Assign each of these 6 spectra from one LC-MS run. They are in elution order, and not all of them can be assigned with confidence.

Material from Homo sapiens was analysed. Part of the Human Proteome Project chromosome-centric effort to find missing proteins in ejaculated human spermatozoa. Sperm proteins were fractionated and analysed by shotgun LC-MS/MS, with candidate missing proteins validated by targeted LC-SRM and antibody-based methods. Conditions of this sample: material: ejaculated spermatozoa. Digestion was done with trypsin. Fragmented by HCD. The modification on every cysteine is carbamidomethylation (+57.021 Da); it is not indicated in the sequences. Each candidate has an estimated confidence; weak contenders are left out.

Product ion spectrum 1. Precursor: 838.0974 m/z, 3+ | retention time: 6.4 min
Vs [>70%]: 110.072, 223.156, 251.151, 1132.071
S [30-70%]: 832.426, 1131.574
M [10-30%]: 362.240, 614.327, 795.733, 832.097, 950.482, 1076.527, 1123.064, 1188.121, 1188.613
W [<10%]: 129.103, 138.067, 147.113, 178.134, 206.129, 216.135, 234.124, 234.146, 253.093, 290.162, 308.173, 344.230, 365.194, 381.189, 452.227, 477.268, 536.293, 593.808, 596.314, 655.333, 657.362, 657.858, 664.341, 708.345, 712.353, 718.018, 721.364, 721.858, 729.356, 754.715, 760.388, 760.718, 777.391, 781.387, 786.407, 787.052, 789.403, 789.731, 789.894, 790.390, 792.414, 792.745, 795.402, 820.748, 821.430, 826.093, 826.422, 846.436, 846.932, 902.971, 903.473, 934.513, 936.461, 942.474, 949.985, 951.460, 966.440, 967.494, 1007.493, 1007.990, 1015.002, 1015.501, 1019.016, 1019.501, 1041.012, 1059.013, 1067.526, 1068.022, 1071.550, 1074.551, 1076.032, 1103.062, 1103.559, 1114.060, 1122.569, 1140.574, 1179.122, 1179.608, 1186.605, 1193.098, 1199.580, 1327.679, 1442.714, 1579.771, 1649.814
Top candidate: HLGGSQQLLHNKQEGRDHDKSK, probability 0.99
Peaks accounted for:
immonium H: 110.072
y(1)-H2O: 129.103
y(1): 147.113
y(2)-H2O: 216.135
a(2): 223.156
y(2): 234.146
b(2): 251.151
internal DH: 253.093
b(3)-H2O: 290.162
b(3): 308.173
y(3)-H2O: 344.230
y(3): 362.240
b(4): 365.194
internal HDK: 381.189
b(5): 452.227
y(4): 477.268
b(10)^2+: 536.293
y(5)-H2O: 596.314
y(5): 614.327
y(11)-H2O^2+: 655.333
b(12)^2+: 657.362
b(12)^2+ isotope: 657.858
y(11)^2+: 664.341
b(7): 708.345
y(12)-H2O^2+: 712.353
y(12)^2+: 721.364
y(6): 729.356
y(20)^3+: 754.715
b(14)-NH3^2+: 777.391
y(13)-NH3^2+: 781.387
y(13)^2+: 789.894
y(21)^3+: 792.414
y(21)^3+ isotope: 792.745
b(8): 821.430
precursor-H2O^3+: 832.097
precursor-NH3^3+: 832.426
y(14)^2+: 846.436
y(14)^2+ isotope: 846.932
y(15)^2+: 902.971
y(15)^2+ isotope: 903.473
b(9): 934.513
y(8): 942.474
b(17)^2+: 949.985
b(17)^2+ isotope: 950.482
y(18)^2+: 1074.551
b(19)^2+: 1076.032
b(19)^2+ isotope: 1076.527
y(19)^2+: 1103.062
y(19)^2+ isotope: 1103.559
y(20)-H2O^2+: 1122.569
y(20)-NH3^2+: 1123.064
y(20)^2+: 1131.574
y(20)^2+ isotope: 1132.071
y(21)-NH3^2+: 1179.608
y(21)^2+: 1188.121
y(21)^2+ isotope: 1188.613
y(10): 1199.580
y(11): 1327.679

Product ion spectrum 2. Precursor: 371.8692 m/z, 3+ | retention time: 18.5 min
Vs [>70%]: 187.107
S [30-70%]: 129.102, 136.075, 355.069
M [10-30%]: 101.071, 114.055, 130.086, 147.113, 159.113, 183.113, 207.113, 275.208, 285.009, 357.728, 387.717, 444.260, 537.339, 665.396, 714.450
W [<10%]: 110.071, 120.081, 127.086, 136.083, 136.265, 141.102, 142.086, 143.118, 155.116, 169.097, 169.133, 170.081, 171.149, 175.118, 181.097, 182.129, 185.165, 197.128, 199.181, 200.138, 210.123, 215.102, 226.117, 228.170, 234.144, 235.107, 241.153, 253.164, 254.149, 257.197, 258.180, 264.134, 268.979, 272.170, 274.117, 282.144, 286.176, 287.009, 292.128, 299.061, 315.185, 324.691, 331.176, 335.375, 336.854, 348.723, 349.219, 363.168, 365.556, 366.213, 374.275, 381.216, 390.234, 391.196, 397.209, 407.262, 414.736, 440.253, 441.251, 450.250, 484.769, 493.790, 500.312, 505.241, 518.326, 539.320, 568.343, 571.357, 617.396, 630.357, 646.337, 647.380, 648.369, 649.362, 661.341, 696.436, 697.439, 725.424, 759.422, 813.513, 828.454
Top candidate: DVAYQYVKK, probability 0.99
Peaks accounted for:
immonium Q: 101.071
y(1)-H2O: 129.102
y(1)-NH3: 130.086
immonium Y: 136.075
y(1): 147.113
a(2): 187.107
b(2): 215.102
y(2)-H2O: 257.197
y(2)-NH3: 258.180
y(2): 275.208
y(5)-NH3^2+: 324.691
internal AYQ: 363.168
y(3): 374.275
internal QYV: 391.196
y(6)^2+: 414.736
y(7)^2+: 450.250
y(4): 537.339
y(5)-NH3: 648.369
y(5): 665.396
y(6): 828.454

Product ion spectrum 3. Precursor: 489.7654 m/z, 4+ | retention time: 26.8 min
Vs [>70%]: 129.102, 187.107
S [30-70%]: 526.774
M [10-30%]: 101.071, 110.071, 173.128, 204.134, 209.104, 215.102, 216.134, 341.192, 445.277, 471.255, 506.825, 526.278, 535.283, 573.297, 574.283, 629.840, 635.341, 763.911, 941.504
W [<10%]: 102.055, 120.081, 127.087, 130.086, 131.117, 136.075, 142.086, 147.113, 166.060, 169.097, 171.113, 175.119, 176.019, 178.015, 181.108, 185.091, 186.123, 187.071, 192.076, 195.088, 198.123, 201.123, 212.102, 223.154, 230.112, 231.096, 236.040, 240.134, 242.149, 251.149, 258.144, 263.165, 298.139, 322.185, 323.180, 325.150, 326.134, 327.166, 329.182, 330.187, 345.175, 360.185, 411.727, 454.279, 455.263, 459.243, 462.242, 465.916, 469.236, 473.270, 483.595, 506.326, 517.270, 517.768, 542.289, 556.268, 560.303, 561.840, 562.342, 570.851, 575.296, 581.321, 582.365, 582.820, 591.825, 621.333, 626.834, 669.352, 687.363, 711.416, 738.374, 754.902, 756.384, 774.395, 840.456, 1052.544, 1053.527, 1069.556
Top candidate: DVSKGSISIQTEEKIHGK, probability 0.99
Peaks accounted for:
immonium Q: 101.071
immonium E: 102.055
immonium H: 110.071
y(1)-H2O: 129.102
y(1)-NH3: 130.086
y(1): 147.113
internal SI-CO: 173.128
y(2)-H2O: 186.123
a(2): 187.107
internal HG: 195.088
internal SK-H2O: 198.123
internal SI: 201.123
y(2): 204.134
internal QT-H2O: 212.102
b(2): 215.102
internal SK: 216.134
internal IH-CO: 223.154
internal QT: 230.112
internal TE: 231.096
internal EK-H2O: 240.134
internal IQ: 242.149
internal IH: 251.149
internal EK: 258.144
y(3)-H2O: 323.180
internal SIQ: 329.182
y(3): 341.192
internal GSIS: 345.175
internal SKGS: 360.185
y(7)-H2O^2+: 411.727
y(4): 454.279
b(5)-H2O: 469.236
y(8)^2+: 471.255
y(9)-H2O^2+: 526.278
y(9)-NH3^2+: 526.774
y(9)^2+: 535.283
b(6)-H2O: 556.268
b(6): 574.283
y(16)^3+: 581.321
y(5): 582.365
y(10)-H2O^2+: 582.820
y(10)^2+: 591.825
y(11)-NH3^2+: 626.834
y(11)^2+: 635.341
b(7)-H2O: 669.352
b(7): 687.363
y(6): 711.416
y(14)-H2O^2+: 754.902
b(8)-H2O: 756.384
y(14)^2+: 763.911
b(8): 774.395
y(7): 840.456
y(8): 941.504
y(9)-NH3: 1052.544
y(9): 1069.556

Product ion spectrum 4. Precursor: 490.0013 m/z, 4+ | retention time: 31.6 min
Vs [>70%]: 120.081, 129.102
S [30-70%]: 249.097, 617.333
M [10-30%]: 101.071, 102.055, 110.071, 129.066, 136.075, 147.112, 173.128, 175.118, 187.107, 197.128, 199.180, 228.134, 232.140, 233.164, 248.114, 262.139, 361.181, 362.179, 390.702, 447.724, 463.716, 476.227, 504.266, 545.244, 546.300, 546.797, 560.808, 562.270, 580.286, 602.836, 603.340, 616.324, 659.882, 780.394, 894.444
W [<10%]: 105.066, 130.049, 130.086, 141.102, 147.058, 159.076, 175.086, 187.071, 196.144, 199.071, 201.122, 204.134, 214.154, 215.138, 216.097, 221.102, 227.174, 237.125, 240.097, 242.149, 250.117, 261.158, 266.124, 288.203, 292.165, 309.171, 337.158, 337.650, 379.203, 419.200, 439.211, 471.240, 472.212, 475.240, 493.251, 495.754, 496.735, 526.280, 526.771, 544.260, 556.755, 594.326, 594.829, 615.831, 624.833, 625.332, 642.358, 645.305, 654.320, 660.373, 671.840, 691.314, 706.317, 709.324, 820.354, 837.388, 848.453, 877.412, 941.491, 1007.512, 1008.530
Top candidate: QHLGGSQ[Deamidated]QLLNYKQEGR, probability 0.80; else QHLGGSQQ[Deamidated]LLNYKQEGR, probability 0.15
Peaks accounted for for the leading candidate:
a(1): 101.071
immonium E: 102.055
immonium H: 110.071
immonium Y: 136.075
internal EG-CO: 159.076
y(1): 175.118
internal EG: 187.071
internal LL-CO: 199.180
internal QL-CO: 214.154
internal LL: 227.174
internal LN: 228.134
y(2): 232.140
internal QL: 242.149
b(2)-H2O: 248.114
b(2)-NH3: 249.097
b(2): 266.124
internal YK: 292.165
y(5)^2+: 309.171
y(3): 361.181
b(3)-NH3: 362.179
b(3): 379.203
y(6)^2+: 390.702
b(8)^2+: 419.200
y(7)-NH3^2+: 439.211
y(7)^2+: 447.724
y(4)-NH3: 472.212
b(5)-H2O: 475.240
b(5)-NH3: 476.227
b(5): 493.251
y(8)-NH3^2+: 495.754
y(8)^2+: 504.266
y(9)^2+: 560.808
b(6)-H2O: 562.270
b(6): 580.286
y(10)-H2O^2+: 615.831
y(10)-NH3^2+: 616.324
y(5): 617.333
y(10)^2+: 624.833
y(10)^2+ isotope: 625.332
b(7)-H2O: 691.314
b(7): 709.324
y(6): 780.394
b(8)-NH3: 820.354
b(8): 837.388
y(7)-NH3: 877.412
y(7): 894.444
y(8): 1007.512

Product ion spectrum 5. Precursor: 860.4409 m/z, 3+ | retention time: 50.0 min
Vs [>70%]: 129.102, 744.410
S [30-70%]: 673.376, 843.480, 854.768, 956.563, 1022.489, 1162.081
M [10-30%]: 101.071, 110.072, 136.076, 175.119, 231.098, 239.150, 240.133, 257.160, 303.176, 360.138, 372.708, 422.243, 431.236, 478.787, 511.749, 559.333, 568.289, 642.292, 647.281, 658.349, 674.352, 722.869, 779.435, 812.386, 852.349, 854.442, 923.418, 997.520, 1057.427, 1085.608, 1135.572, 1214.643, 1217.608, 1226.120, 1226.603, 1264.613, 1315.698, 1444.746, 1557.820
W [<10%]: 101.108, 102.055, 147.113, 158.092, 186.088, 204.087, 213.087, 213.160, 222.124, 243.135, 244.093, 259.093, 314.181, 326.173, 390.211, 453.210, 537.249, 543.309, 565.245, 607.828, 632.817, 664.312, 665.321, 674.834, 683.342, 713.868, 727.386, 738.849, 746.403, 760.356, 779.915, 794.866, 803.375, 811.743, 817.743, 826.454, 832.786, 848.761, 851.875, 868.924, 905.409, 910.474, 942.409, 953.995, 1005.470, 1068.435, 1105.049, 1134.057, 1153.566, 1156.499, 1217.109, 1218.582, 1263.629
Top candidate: KQGGSQSSYVLQ[Deamidated]TEELVANKQQR, probability 0.99
Peaks accounted for:
immonium Q: 101.071
a(1): 101.108
immonium E: 102.055
immonium Y: 136.076
y(1)-NH3: 158.092
y(1): 175.119
internal QG: 186.088
internal Q[Deamidated]T-H2O: 213.087
internal VL: 213.160
internal Q[Deamidated]T: 231.098
b(2)-H2O: 239.150
b(2)-NH3: 240.133
internal LQ[Deamidated]: 243.135
b(2): 257.160
internal EE: 259.093
y(2): 303.176
b(3): 314.181
internal Q[Deamidated]TE: 360.138
y(6)^2+: 372.708
y(7)^2+: 422.243
y(3): 431.236
b(9)-H2O^2+: 453.210
y(8)^2+: 478.787
b(10)^2+: 511.749
y(9)^2+: 543.309
y(4): 559.333
b(11)^2+: 568.289
y(10)^2+: 607.828
b(12)^2+: 632.817
y(11)^2+: 658.349
y(5): 673.376
b(13)-NH3^2+: 674.834
b(13)^2+: 683.342
y(12)-H2O^2+: 713.868
y(12)^2+: 722.869
y(6)-NH3: 727.386
b(14)-H2O^2+: 738.849
y(6): 744.410
b(8): 760.356
b(15)-H2O^2+: 803.375
b(15)^2+: 812.386
y(22)^3+: 817.743
y(7)-NH3: 826.454
y(7): 843.480
precursor-H2O^3+: 854.442
precursor-NH3^3+: 854.768
b(16)^2+: 868.924
b(9)-H2O: 905.409
y(15)^2+: 910.474
b(9): 923.418
y(16)^2+: 953.995
y(8): 956.563
y(17)^2+: 997.520
b(10)-NH3: 1005.470
b(10): 1022.489
y(9): 1085.608
y(19)^2+: 1105.049
b(11): 1135.572
y(21)-NH3^2+: 1153.566
y(21)^2+: 1162.081
y(10): 1214.643
y(22)-H2O^2+: 1217.109
y(22)-NH3^2+: 1217.608
y(22)^2+: 1226.120
b(12): 1264.613
y(11): 1315.698
y(12): 1444.746
y(13): 1557.820

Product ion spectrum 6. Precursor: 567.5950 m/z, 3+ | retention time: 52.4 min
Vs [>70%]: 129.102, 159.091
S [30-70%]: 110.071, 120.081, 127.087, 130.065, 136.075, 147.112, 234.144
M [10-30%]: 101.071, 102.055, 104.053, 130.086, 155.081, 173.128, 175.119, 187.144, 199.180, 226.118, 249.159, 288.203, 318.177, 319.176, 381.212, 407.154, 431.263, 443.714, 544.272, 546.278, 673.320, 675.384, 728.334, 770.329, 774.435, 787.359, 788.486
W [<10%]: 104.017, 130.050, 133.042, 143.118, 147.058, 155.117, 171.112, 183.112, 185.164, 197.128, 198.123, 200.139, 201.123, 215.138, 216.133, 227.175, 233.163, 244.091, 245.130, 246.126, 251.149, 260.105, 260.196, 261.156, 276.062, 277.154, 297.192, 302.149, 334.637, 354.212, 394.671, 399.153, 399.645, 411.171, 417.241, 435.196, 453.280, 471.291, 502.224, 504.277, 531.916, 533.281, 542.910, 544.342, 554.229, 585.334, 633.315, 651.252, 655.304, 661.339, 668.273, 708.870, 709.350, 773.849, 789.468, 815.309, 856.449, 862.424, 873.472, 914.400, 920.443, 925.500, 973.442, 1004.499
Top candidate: GPAKVDCWNEYFSK, probability 0.99
Peaks accounted for:
immonium E: 102.055
immonium F: 120.081
a(2): 127.087
y(1)-H2O: 129.102
y(1)-NH3: 130.086
immonium C(cam): 133.042
immonium Y: 136.075
y(1): 147.112
b(2): 155.081
immonium W: 159.091
a(3): 198.123
internal AK: 200.139
y(2)-H2O: 216.133
b(3): 226.118
y(2): 234.144
internal NE: 244.091
internal DC: 276.062
internal PAK: 297.192
b(4): 354.212
y(3): 381.212
internal NEY: 407.154
b(5): 453.280
y(4): 544.272
y(5)-H2O: 655.304
y(5): 673.320
b(7): 728.334
y(6)-NH3: 770.329
y(12)^2+: 773.849
y(6): 787.359
y(7): 973.442